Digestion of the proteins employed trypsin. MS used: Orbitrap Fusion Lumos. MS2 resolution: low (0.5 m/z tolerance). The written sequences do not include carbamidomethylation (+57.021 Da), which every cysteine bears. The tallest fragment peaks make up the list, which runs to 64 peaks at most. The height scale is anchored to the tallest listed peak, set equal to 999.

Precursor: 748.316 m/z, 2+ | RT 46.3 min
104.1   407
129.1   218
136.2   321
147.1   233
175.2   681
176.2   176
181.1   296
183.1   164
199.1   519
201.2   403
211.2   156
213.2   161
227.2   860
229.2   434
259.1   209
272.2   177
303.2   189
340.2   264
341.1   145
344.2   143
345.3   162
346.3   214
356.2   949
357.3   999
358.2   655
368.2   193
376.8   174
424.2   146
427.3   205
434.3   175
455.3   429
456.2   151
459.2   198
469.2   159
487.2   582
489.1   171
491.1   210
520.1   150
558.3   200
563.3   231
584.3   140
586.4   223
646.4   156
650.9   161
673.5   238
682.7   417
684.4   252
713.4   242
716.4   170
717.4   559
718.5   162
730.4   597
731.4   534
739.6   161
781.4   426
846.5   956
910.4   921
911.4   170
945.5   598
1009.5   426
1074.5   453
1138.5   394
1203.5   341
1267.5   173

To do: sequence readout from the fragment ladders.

Precursor m/z 748.316, charge 2+, neutral mass 1494.617 Da.

The y ladder begins at 19.018 (water plus a proton) and is read from the C-terminus:
y1 175.2: +156.2 = R
y2 303.2: +128.0 = K/Q
y3 434.3: +131.1 = M
y4 563.3: +129.0 = E
y6 781.4: +218.1 = tentatively A + F, or A + M(+15.99), or M + S, order unknown
y7 910.4: +129.0 = E
y8 1009.5: +99.1 = V
y9 1138.5: +129.0 = E
y10 1267.5: +129.0 = E
End of the y ladder to MH+: 228.1 = tentatively D + L/I, or E + V, or M + P, or N + N, order unknown

b series from the N-terminal end, starting value H+ (1.007):
b2 229.2: +228.2 = tentatively D + L/I, or E + V, or M + P, or N + N, order unknown
b4 487.2: +258.0 = maybe E + E
b5 586.4: +99.2 = V

These steps get as far as <228.2>EEVE<218.1>EM(K/Q)R, leaving the gaps open.

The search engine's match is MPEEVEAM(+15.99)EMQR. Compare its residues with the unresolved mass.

MP weighs 228.093, for the gap of 228.2.
AM(+15.99) weighs 218.073, for the gap of 218.1.
Peptide mass: 1494.615 Da (calculated).

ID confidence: very high, 98%
Peak labels: 910.4 y7, 175.2 y1, 487.2 b4, 229.2 b2, 781.4 y6, 1009.5 y8, 682.7 y11^2, 201.2 a2, 1138.5 y9, 340.2 b3-H2O, 563.3 y4, 586.4 b5, 558.3 a5, 459.2 a4, 303.2 y2, 434.3 y3, 1267.5 y10, 911.4 y7 iso1, 739.6 precursor-H2O^2, 469.2 b4-H2O, 211.2 b2-H2O